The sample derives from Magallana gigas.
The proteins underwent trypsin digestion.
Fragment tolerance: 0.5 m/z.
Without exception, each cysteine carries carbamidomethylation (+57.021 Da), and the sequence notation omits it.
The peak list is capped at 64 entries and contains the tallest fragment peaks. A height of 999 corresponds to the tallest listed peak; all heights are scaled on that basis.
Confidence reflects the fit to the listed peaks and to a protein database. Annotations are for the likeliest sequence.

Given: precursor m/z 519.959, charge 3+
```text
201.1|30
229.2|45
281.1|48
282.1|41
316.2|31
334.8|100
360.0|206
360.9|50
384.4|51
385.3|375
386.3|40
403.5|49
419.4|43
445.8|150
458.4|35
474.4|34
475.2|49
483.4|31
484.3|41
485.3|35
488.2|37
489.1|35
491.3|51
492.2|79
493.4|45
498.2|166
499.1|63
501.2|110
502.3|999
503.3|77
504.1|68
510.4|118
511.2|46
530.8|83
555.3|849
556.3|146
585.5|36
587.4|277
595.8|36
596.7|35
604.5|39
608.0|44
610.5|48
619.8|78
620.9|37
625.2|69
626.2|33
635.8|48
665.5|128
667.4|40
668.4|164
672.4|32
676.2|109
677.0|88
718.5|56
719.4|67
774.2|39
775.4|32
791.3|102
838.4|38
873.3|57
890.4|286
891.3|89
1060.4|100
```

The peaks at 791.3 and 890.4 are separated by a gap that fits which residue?
Here the gap is 99.1, a match for valine (V) with its residue mass of 99.1.

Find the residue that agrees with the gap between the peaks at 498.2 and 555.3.
That is a gap of 57.1, so it matches glycine (G) (residue mass 57.0).

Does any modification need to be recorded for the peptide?
No modifications to list.

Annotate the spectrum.
- y3+ +PIR, 385.3
- y4+ +I, 498.2
- y5+ +G, 555.3
- y6+ +L, 668.4
- y6++, 334.8
- y7++ +V, 384.4
- y11++, 608.0
- y12++ +D, 665.5
- b2+ +DL, 229.2
- b7+, 791.3
- b8+ +V, 890.4
- b8++, 445.8
- b9++ +L, 502.3
- b10+ +G, 1060.4
- b10++, 530.8
- b11++ +I, 587.4
- b12++ +P, 635.8
- b8-NH3+, 873.3
- a2+, 201.1
- y3+ isotope, 386.3
- y4+ isotope, 499.1
- y5+ isotope, 556.3
- b8+ isotope, 891.3

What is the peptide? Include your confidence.
DLDNLGYVLGIPIR
Certainty: very high
Could also be: none

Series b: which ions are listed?
b2, b7, b8, b9, b10, b11 and b12.

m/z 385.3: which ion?
m/z 385.3 is y3+: the last 3 residues (PIR), charge 1+.

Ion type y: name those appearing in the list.
y3, y4, y5, y6, y7, y11 and y12.

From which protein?
Prominin-1-A (A0A8W8IY87), residues 244 to 257; number of other genes with the same peptide: 1.